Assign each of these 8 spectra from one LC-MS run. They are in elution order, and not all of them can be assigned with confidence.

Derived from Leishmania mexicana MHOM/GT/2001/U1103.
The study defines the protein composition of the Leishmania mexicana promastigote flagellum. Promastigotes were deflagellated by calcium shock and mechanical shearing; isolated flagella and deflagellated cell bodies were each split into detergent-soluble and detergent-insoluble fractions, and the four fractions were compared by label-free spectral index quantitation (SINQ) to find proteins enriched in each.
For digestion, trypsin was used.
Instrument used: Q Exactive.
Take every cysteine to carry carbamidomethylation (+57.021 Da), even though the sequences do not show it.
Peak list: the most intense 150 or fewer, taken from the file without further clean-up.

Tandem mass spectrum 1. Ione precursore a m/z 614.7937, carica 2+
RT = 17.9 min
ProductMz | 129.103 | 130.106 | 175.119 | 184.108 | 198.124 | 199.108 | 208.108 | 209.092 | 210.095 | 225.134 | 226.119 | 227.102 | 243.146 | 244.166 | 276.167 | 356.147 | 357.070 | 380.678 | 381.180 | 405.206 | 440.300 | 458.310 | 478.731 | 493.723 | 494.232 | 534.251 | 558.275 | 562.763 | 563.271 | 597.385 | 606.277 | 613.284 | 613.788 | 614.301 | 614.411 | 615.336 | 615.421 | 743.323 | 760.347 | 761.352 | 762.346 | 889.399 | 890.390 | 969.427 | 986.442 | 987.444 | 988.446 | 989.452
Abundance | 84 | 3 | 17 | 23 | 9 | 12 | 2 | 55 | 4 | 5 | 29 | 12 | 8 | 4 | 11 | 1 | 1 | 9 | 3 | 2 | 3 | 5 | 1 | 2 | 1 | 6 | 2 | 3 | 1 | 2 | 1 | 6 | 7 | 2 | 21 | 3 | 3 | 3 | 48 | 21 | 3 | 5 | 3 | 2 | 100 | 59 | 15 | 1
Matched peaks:
y1 +R: 175.119
y2 +T: 276.167
y3 +E: 405.206
y4 +E: 534.251
y6 +PE: 760.347
y6(2+): 380.678
y7 +E: 889.399
y8 +P: 986.442
y8(2+): 493.723
b2 +NK: 243.146
y6-NH3: 743.323
y8-NH3: 969.427
b2-H2O: 225.134
b2-NH3: 226.119
p-NH3(2+): 606.277
int(PE-CO): 199.108
int(PE-H2O): 209.092
int(PE): 227.102
int(EPE): 356.147
int(PE-H2O) M+1: 210.095
y6(2+) M+1: 381.180
y6 M+1: 761.352
y8 M+1: 987.444
y8 M+2: 988.446
y8 M+3: 989.452
Rank 1: NKPEPEEETR 99%
Modified residues: none
Formula: C50H81N15O21
Monoisotopic mass: 1227.5731 Da
Precursor mass error: -0.2 ppm
Matched intensity: 69%
From protein: DNAJ domain protein (LMXM_24_0520, E9AWP2)
Organism: Leishmania mexicana
Stretches of unproven order: N1-K2, P5-E6

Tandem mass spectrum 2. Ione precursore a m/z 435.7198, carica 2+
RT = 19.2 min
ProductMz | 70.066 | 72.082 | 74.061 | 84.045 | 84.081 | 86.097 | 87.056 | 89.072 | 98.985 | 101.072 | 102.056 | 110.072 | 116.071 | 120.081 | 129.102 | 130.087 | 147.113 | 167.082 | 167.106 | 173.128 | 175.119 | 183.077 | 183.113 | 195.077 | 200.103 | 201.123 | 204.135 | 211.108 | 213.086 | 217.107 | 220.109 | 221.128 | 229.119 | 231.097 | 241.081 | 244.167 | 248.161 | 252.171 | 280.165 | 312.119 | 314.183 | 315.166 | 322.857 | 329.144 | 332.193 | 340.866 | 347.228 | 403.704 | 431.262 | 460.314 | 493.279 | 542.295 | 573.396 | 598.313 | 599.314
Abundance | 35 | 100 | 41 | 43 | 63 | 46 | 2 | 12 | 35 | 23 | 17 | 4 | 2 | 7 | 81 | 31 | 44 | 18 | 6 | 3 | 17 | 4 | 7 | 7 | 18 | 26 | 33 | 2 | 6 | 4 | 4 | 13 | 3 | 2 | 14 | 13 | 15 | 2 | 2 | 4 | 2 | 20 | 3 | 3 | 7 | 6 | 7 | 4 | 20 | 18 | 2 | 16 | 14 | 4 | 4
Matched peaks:
y1 +K: 147.113
y2 +G: 204.135
y3 +Q: 332.193
y4 +V: 431.262
y5(2+) +Q: 280.165
b2 +[-17.0265]-QE: 241.081
b3 +A: 312.119
y1-H2O: 129.102
y1-NH3: 130.087
y3-H2O: 314.183
y3-NH3: 315.166
y5-NH3: 542.295
a1: 84.045
a2: 213.086
int(EAQ): 329.144
imm. V: 72.082
imm. K-NH3: 84.081
imm. Q: 101.072
imm. E: 102.056
Rank 1: [-17.0265]-QEAQVQGK 99%
Modified residues: cyclisation to pyroglutamate on the N-terminus
Formula: C36H59N11O14
Monoisotopic mass: 869.4243 Da
Precursor mass error: +0.9 ppm
Matched intensity: 57%
From protein: Calcium channel protein (LMXM_33_0480, E9B4L6)
Organism: Leishmania mexicana
Stretches of unproven order: Q1-E2

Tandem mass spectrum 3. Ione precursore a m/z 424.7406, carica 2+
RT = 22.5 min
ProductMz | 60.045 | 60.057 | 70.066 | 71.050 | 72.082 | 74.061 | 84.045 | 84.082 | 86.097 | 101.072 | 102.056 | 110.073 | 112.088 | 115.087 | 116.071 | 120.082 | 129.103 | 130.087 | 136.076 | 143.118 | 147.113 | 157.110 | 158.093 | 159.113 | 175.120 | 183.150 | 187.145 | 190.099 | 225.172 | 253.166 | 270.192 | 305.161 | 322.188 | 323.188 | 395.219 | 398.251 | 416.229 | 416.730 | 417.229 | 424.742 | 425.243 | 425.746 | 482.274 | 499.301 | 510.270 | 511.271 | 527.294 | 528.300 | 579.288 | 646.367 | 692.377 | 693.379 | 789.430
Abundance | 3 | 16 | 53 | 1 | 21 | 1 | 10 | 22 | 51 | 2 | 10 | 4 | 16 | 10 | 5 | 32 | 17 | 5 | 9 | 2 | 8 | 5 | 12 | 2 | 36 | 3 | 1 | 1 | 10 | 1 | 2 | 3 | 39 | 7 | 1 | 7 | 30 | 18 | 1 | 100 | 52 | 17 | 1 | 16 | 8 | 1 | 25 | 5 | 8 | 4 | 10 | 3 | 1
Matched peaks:
y1 +R: 175.120
y2 +F: 322.188
y5 +AAD: 579.288
y6 +L: 692.377
b2 +RL: 270.192
b5 +AAD: 527.294
y1-H2O: 157.110
y1-NH3: 158.093
y2-NH3: 305.161
b2-NH3: 253.166
b5-NH3: 510.270
a5: 499.301
p-NH3(2+): 416.229
p(2+): 424.742
imm. L/I: 86.097
imm. R-NH3: 112.088
imm. F: 120.082
y2 M+1: 323.188
p-NH3(2+) M+1: 416.730
p-NH3(2+) M+2: 417.229
p(2+) M+1: 425.243
p(2+) M+2: 425.746
b5-NH3 M+1: 511.271
b5 M+1: 528.300
y6 M+1: 693.379
Rank 1: RLAADFR 40%; RLADAFR 35%
The peaks leave doubt about the order of one residue pair.

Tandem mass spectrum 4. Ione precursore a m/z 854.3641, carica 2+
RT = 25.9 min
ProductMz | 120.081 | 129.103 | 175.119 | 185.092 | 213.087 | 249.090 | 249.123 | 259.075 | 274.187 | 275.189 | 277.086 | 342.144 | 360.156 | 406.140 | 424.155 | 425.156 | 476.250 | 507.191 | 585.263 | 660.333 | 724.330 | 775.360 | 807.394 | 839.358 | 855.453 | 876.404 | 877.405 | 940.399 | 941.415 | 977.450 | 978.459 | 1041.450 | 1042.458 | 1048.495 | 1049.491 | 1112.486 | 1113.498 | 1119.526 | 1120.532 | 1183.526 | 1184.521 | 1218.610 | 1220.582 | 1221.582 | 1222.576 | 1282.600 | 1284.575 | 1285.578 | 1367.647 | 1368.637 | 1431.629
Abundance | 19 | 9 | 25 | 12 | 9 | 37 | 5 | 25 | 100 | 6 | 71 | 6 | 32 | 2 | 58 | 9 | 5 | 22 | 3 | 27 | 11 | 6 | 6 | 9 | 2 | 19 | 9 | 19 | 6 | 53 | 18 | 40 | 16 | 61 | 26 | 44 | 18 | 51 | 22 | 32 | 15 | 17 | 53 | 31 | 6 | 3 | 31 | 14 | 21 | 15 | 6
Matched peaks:
y1 +R: 175.119
y2 +V: 274.187
y4 +SD: 476.250
y6 +M[+15.9949]T: 724.330
y7 +D: 839.358
y8 +T: 940.399
y9 +T: 1041.450
y10 +A: 1112.486
y11 +A: 1183.526
y12 +T: 1284.575
y13 +F: 1431.629
b2 +M[+15.9949]E: 277.086
b3 +F: 424.155
y6-CH4SO: 660.333
y7-CH4SO: 775.360
y8-CH4SO: 876.404
y9-CH4SO: 977.450
y10-CH4SO: 1048.495
y11-CH4SO: 1119.526
y12-CH4SO: 1220.582
y13-CH4SO: 1367.647
b2-CH4SO: 213.087
b2-H2O: 259.075
b3-CH4SO: 360.156
b3-H2O: 406.140
b4-H2O: 507.191
a2: 249.090
int(FT): 249.123
imm. F: 120.081
y2 M+1: 275.189
b3 M+1: 425.156
y8-CH4SO M+1: 877.405
y9-CH4SO M+1: 978.459
y9 M+1: 1042.458
y10-CH4SO M+1: 1049.491
y10 M+1: 1113.498
y11-CH4SO M+1: 1120.532
y11 M+1: 1184.521
y12-CH4SO M+1: 1221.582
y12-CH4SO M+2: 1222.576
y12 M+1: 1285.578
Rank 1: M[+15.9949]EFTAATTDM[+15.9949]TSDVR 99%
Modified residues: oxidation on M1 and oxidation on M10
Formula: C68H110N18O29S2
Monoisotopic mass: 1706.7128 Da
Precursor mass error: +0.5 ppm
Matched intensity: 93%
From protein: Uncharacterized protein (LMXM_31_0270, E9B2E8)
Organism: Leishmania mexicana
Stretches of unproven order: M1-E2, M10-T11, S12-D13

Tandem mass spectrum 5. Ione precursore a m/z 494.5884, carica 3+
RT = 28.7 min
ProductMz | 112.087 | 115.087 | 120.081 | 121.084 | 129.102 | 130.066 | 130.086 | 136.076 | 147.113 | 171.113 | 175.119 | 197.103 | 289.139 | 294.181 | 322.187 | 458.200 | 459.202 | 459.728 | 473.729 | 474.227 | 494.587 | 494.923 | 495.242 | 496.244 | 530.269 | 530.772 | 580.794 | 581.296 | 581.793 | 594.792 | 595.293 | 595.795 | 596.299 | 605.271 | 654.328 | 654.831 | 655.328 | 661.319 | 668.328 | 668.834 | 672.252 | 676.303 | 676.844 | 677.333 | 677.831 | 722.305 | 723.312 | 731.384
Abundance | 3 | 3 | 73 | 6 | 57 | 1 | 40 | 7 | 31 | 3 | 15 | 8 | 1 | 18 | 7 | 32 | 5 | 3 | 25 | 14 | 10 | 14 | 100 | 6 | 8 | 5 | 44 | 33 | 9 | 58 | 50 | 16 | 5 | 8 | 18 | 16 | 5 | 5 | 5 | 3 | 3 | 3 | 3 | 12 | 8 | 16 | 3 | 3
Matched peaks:
y1 +K: 147.113
y2 +F: 294.181
b4: 458.200
b5 +F: 605.271
b6 +A: 676.303
b8(2+) +NR: 473.729
b9(2+) +L: 530.269
b10(2+) +E: 594.792
b11(2+) +F: 668.328
y1-H2O: 129.102
y1-NH3: 130.086
b2-NH3: 197.103
p(3+): 494.587
imm. R-NH3: 112.087
imm. F: 120.081
imm. F M+1: 121.084
b4 M+1: 459.202
b8(2+) M+1: 474.227
p(3+) M+1: 494.923
b9(2+) M+1: 530.772
b10(2+) M+1: 595.293
b10(2+) M+2: 595.795
b10(2+) M+3: 596.299
b11(2+) M+1: 668.834
Rank 1: GREDFANRLEFK 99%
Modified residues: none
Formula: C65H100N20O20
Monoisotopic mass: 1480.7423 Da
Precursor mass error: +0.7 ppm
Matched intensity: 60%
From protein: Eukaryotic translation initiation factor 3 subunit 8 (LMXM_36_6980, E9AUD5)
Organism: Leishmania mexicana
Stretches of unproven order: G1-D4, N7-R8

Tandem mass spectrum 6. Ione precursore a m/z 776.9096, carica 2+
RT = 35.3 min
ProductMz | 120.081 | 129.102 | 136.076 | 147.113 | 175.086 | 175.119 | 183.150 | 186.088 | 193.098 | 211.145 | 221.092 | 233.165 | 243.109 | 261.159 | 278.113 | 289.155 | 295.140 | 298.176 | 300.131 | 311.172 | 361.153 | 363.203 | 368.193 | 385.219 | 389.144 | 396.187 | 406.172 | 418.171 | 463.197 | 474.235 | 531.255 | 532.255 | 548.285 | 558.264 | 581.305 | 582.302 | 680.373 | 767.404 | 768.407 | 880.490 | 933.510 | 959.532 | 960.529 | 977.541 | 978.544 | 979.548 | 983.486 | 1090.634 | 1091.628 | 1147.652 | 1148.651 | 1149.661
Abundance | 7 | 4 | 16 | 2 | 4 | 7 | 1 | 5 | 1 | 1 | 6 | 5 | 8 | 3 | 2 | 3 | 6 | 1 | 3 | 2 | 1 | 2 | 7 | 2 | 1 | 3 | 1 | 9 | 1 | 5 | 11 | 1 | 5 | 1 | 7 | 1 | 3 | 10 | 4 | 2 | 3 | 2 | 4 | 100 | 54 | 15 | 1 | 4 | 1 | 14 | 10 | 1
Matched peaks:
y1 +R: 175.119
y5: 581.305
y6 +V: 680.373
y7 +S: 767.404
y8 +L: 880.490
y9 +P: 977.541
y10 +L: 1090.634
y11 +G: 1147.652
b2 +YG: 221.092
b3 +G: 278.113
b4 +Q: 406.172
b5 +G: 463.197
y9-H2O: 959.532
b4-NH3: 389.144
b6-H2O: 558.264
a2: 193.098
int(LP-CO): 183.150
int(GQ): 186.088
int(LP): 211.145
int(GGQ): 243.109
int(PLS): 298.176
int(GGQG): 300.131
imm. F: 120.081
imm. Y: 136.076
y7 M+1: 768.407
y9 M+1: 978.544
y9 M+2: 979.548
y10 M+1: 1091.628
y11 M+1: 1148.651
y11 M+2: 1149.661
Rank 1: YGGQGLPLSVGFTTR 99%
Modified residues: none
Formula: C70H109N19O21
Monoisotopic mass: 1551.8045 Da
Precursor mass error: +0.1 ppm
Matched intensity: 78%
From protein: Acyl-CoA dehydrogenase (LMXM_28_2510, E9B073)
Organism: Leishmania mexicana
Stretches of unproven order: Y1-G2, G11-T14

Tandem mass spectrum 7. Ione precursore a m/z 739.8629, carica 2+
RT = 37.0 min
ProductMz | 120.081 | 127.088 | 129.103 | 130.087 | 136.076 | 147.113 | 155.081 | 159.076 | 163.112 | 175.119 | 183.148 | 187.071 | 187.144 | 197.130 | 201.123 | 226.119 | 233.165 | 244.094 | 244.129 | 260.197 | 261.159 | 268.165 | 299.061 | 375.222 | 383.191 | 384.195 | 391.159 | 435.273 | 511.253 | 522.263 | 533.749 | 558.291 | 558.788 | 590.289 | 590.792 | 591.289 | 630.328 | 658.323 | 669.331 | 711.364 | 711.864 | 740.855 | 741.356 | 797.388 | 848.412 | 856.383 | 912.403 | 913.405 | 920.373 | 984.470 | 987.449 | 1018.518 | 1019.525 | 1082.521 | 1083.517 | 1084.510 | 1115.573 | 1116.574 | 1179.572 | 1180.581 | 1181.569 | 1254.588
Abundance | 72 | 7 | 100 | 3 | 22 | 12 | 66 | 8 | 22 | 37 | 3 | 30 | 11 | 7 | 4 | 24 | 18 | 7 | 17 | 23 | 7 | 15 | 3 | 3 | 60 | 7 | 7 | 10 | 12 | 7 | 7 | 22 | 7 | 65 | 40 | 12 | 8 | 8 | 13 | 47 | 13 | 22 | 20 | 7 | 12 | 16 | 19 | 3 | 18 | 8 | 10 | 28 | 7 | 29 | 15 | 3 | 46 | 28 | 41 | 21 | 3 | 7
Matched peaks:
y2 +KL: 260.197
y3 +D: 375.222
y4 +M[+15.9949]: 522.263
y5 +F: 669.331
y6 +Q: 797.388
y7 +D: 912.403
y9 +GL: 1082.521
y10 +P: 1179.572
y10(2+): 590.289
b2 +AD: 187.071
y7-CH4SO: 848.412
y9-CH4SO: 1018.518
y10-CH4SO: 1115.573
y10-CH4SO(2+): 558.291
a2: 159.076
int(IPG): 268.165
int(DIPG): 383.191
int(DQF): 391.159
int(PGLDQ): 511.253
int(PGLDQF): 658.323
imm. F: 120.081
int(DIPG) M+1: 384.195
y10-CH4SO(2+) M+1: 558.788
y10(2+) M+1: 590.792
y10(2+) M+2: 591.289
y7 M+1: 913.405
y9-CH4SO M+1: 1019.525
y9 M+1: 1083.517
y10-CH4SO M+1: 1116.574
y10 M+1: 1180.581
Rank 1: ADIPGLDQFM[+15.9949]DKL 99%
Modified residues: oxidation on M10
Formula: C65H103N15O22S
Monoisotopic mass: 1477.7123 Da
Precursor mass error: -0.7 ppm
Matched intensity: 54%
From protein: Elongation factor 2 (LMXM_36_0180, E9ASD6)
Organism: Leishmania mexicana
Stretches of unproven order: A1-D2, G5-L6, K12-L13

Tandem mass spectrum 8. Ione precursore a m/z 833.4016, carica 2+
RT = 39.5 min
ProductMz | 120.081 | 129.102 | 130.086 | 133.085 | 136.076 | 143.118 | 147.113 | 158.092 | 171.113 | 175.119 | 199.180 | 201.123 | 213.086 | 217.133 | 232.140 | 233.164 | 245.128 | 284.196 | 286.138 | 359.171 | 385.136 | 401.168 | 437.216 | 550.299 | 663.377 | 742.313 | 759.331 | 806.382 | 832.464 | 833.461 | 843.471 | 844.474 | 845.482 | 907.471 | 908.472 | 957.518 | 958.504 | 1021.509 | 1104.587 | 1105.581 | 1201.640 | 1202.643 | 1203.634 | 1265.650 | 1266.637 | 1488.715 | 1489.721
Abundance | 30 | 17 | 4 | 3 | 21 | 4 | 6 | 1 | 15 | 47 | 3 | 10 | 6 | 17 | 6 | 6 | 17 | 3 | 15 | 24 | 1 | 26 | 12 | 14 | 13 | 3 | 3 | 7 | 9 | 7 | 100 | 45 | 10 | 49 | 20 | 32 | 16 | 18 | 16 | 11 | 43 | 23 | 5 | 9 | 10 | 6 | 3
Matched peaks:
y1 +R: 175.119
y3 +FD: 437.216
y4 +L: 550.299
y5 +L: 663.377
y7 +PM[+15.9949]: 907.471
y8 +N: 1021.509
y10 +PF: 1265.650
b2 +IG: 171.113
b3 +D: 286.138
b4 +D: 401.168
b7 +PFN: 759.331
y1-NH3: 158.092
y7-CH4SO: 843.471
y8-CH4SO: 957.518
y9-CH4SO: 1104.587
y10-CH4SO: 1201.640
y13-CH4SO: 1488.715
b7-NH3: 742.313
a2: 143.118
int(DP): 213.086
int(PF-CO): 217.133
int(PF): 245.128
int(PFN): 359.171
int(GDDP): 385.136
imm. F: 120.081
y7-CH4SO M+1: 844.474
y7-CH4SO M+2: 845.482
y7 M+1: 908.472
y9-CH4SO M+1: 1105.581
y10-CH4SO M+1: 1202.643
y13-CH4SO M+1: 1489.721
Rank 1: IGDDPFNPM[+15.9949]LLFDR 99%
Modified residues: oxidation on M9
Formula: C75H112N18O23S
Monoisotopic mass: 1664.7868 Da
Precursor mass error: +1.1 ppm
Matched intensity: 83%
From protein: ubiquitinyl hydrolase 1 (LMXM_30_1210, E9B1R9)
Organism: Leishmania mexicana
Stretches of unproven order: I1-G2, P5-F6, P8-M9, F12-D13